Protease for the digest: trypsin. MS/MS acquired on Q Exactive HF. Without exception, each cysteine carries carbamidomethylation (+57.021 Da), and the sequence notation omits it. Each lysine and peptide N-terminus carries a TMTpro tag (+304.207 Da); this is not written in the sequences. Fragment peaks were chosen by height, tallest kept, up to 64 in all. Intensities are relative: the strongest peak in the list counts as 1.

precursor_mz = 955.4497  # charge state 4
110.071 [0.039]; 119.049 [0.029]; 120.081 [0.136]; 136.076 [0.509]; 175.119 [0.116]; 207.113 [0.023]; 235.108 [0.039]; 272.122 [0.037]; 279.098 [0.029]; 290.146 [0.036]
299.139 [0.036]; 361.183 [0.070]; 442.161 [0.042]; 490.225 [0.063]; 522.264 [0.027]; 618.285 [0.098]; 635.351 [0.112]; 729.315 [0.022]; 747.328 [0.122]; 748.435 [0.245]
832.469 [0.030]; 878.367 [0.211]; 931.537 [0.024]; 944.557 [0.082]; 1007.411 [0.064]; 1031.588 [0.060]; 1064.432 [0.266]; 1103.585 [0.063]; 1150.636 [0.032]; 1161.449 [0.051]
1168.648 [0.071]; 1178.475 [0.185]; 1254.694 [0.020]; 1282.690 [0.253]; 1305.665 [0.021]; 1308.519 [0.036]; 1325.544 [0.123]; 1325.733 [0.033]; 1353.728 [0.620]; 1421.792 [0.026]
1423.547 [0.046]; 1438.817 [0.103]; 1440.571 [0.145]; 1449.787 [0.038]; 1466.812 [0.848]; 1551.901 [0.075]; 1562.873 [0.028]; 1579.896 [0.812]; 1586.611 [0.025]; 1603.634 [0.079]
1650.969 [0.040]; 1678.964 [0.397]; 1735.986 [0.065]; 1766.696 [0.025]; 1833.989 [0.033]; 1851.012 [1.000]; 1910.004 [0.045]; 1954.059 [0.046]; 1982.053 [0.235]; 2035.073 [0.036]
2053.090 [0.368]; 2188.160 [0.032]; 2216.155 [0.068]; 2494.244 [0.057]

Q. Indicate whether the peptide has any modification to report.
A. No, none.

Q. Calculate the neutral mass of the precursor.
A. 3817.770 Da, which is the difference m/z − 1.00728 multiplied by 4.

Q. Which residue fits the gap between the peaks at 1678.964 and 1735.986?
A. The residue matching the gap of 57.022 is glycine (G), residue mass 57.021.

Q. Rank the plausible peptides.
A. CGLLPVSHNALLVGDMAYYDFNGEMEQEADR (prob. 99%)

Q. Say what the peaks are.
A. [(1851.012, "b15"), (1466.812, "b11"), (1579.896, "b12"), (1353.728, "b10"), (136.076, "immonium Y"), (1678.964, "b13"), (2053.090, "b17"), (1064.432, "y9"), (1282.690, "b9"), (748.435, "b4"), (1982.053, "b16"), (878.367, "y7"), (1178.475, "y10"), (1440.571, "y12"), (120.081, "immonium F"), (1325.544, "y11"), (747.328, "y6"), (175.119, "y1"), (635.351, "b3"), (1438.817, "a11"), (618.285, "y5"), (944.557, "b6"), (1603.634, "y13"), (1551.901, "a12"), (1168.648, "b8"), (361.183, "y3"), (2216.155, "b18"), (1735.986, "b14"), (1007.411, "y8"), (490.225, "y4"), (1031.588, "b7"), (2494.244, "b20"), (1161.449, "y10-17"), (1423.547, "y12-17"), (1954.059, "a16"), (442.161, "int. YYD"), (1650.969, "a13"), (110.071, "immonium H"), (235.108, "int. AY"), (1449.787, "b11-17"), (272.122, "int. VGD"), (290.146, "y2"), (2035.073, "b17-18"), (1308.519, "y11-17"), (1833.989, "b15-17"), (1325.733, "a10"), (2188.160, "a18"), (1150.636, "b8-18"), (279.098, "int. YD"), (1562.873, "b12-17"), (522.264, "b2"), (1586.611, "y13-17"), (1766.696, "y14"), (207.113, "int. AY-28"), (729.315, "y6-18"), (1254.694, "a9")]

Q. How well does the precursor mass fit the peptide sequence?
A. Referenced to the computed m/z of 955.4500, the error is -0.4 ppm.